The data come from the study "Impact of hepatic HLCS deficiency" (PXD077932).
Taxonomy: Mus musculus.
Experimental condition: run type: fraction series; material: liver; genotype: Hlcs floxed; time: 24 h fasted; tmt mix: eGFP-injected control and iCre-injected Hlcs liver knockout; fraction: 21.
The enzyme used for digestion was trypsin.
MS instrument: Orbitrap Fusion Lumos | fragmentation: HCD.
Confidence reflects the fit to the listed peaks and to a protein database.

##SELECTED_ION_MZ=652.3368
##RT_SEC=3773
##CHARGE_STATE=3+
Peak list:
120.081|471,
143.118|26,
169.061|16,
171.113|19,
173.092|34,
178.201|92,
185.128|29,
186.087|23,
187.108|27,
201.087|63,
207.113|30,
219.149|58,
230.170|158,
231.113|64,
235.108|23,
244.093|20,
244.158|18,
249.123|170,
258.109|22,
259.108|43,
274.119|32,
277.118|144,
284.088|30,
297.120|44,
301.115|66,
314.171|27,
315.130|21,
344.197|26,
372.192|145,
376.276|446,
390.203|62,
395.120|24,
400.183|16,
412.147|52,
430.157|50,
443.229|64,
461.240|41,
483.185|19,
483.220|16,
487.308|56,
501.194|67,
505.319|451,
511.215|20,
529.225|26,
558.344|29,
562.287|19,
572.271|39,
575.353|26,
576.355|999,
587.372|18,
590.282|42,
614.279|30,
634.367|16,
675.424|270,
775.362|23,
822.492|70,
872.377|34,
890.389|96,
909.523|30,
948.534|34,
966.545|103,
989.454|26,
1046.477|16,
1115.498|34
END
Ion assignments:
- y1, 376.276
- y2, 505.319
- y3, 576.355
- y4, 675.424
- y5, 822.492
- y6, 909.523
- y7, 966.545
- b2, 277.118
- b3, 390.203
- b4, 461.240
- b5, 590.282
- b7, 775.362
- b8, 890.389
- b9, 989.454
- b10, 1046.477
- y2-H2O, 487.308
- y2-H2O^2, 244.158
- y3-H2O, 558.344
- y7-H2O, 948.534
- b2-H2O, 259.108
- b3-H2O, 372.192
- b4-H2O, 443.229
- b5-H2O, 572.271
- b8-H2O, 872.377
- b11-H2O, 1115.498
- a2, 249.123
- a5, 562.287
- VA-CO internal, 143.118
- VA internal, 171.113
- AE-CO internal, 173.092
- LA internal, 185.128
- GQ internal, 186.087
- AE internal, 201.087
- SF-CO internal, 207.113
- SF internal, 235.108
- QD internal, 244.093
- AEG internal, 258.109
- EGQ-H2O internal, 297.120
- GQD internal, 301.115
- LAE internal, 314.171
- EGQ internal, 315.130
- GQDV internal, 400.183
- EGQD internal, 430.157
- immonium F, 120.081
- cleaved tag, 230.170
Ranking:
#1 EFLAEGQDVGSFVAEK[TMT6plex] [confident]
Modified residues: a TMT 6/10/11-plex tag on K16; Error: -0.0 ppm; Taxon: Mus musculus; Order not fixed by the main ion series: E1-F2, G6-Q7